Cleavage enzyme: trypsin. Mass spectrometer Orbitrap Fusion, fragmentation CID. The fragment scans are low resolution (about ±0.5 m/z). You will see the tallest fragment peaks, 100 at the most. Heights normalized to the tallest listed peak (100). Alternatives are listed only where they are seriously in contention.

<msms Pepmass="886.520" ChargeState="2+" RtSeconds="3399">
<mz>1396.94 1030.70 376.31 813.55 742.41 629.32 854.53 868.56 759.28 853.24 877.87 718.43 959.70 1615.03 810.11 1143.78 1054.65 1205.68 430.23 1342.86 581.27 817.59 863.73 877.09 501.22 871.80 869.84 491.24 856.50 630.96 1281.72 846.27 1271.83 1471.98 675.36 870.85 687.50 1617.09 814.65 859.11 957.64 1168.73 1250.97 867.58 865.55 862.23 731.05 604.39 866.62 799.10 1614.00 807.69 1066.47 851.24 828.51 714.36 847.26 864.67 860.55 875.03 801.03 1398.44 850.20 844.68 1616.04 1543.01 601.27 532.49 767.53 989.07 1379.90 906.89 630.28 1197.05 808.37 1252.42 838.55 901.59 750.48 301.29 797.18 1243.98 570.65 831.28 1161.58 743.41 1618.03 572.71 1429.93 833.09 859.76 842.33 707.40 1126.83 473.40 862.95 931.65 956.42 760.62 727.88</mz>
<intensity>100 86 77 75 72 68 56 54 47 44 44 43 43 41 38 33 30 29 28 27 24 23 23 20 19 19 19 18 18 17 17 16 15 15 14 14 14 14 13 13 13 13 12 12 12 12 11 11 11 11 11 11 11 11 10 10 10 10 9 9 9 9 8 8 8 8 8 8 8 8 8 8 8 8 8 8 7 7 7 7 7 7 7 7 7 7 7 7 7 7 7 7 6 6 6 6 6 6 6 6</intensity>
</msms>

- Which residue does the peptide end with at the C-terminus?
  Lysine (K).

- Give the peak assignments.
  301.29 b1 | 376.31 y1 | 430.23 b2 | 491.24 y2 | 501.22 b3 | 572.71 y8(2+) | 601.27 a4 | 604.39 y3 | 629.32 b4 | 630.28 b4 iso1 | 714.36 a5 | 718.43 y4 | 742.41 b5 | 743.41 b5 iso1 | 813.55 b6 | 814.65 b6 iso1 | 867.58 b7-NH3 | 877.87 precursor-H2O(2+) | 959.70 y6 | 1030.70 y7 | 1054.65 b8 | 1126.83 y8-NH3 | 1143.78 y8 | 1168.73 b9 | 1271.83 y9 | 1281.72 b10 | 1342.86 y10 | 1379.90 b11-NH3 | 1396.94 b11 | 1471.98 y11

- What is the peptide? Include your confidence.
  [TMT6plex]-AEAQIAAK[Acetyl]NLDK[TMT6plex], probability 99%

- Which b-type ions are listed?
  b1, b2, b3, b4, b5, b6, b8, b9, b10 and b11.

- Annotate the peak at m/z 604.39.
  You are looking at y3 at m/z 604.39, which corresponds to the last 3 residues (LDK), charge 1+.

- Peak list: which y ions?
  y1, y2, y3, y4, y6, y7, y8, y9, y10 and y11.